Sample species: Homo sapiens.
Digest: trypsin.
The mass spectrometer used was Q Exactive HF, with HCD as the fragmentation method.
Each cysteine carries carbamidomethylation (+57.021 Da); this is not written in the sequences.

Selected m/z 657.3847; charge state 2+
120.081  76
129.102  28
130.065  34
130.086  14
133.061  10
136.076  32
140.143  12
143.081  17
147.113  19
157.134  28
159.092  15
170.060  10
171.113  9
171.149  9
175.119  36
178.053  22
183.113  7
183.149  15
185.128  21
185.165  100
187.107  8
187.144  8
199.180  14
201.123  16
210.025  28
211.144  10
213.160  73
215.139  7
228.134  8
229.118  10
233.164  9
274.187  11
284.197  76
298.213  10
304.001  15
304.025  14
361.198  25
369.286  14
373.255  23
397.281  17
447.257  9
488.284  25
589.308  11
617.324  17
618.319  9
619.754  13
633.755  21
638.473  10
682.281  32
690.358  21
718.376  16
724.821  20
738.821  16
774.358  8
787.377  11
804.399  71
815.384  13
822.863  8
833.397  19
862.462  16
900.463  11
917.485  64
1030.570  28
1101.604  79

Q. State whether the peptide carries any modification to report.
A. No modifications to list.

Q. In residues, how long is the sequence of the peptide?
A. The peptide has 11 residues.

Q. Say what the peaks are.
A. 361.198 (y(2) +RW) | 589.308 (y(4) +LD) | 690.358 (y(5) +T) | 804.399 (y(6) +N) | 917.485 (y(7) +L) | 1030.570 (y(8) +L) | 1101.604 (y(9) +A) | 213.160 (b(2) +LV) | 284.197 (b(3) +A) | 397.281 (b(4) +L) | 787.377 (y(6)-NH3) | 900.463 (y(7)-NH3) | 185.165 (a(2)) | 369.286 (a(4)) | 157.134 (int AL-CO) | 171.113 (int VA) | 185.128 (int AL) | 187.144 (int TL-CO) | 201.123 (int LD-CO) | 215.139 (int TL) | 228.134 (int LN) | 229.118 (int LD) | 298.213 (int ALL) | 159.092 (imm W)

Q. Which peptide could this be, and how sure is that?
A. LVALLNTLDRW
Confidence in the match: confident

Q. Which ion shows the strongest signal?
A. Ion a(2) is the peak at m/z 185.165: the first 2 residues (LV), charge 1+, minus CO.

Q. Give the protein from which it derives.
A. Serine/threonine-protein phosphatase 2A activator (PTPA, Q15257), residues 112 to 122.

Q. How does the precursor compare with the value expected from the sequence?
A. Calculated m/z: 657.3824; error: +3.4 ppm.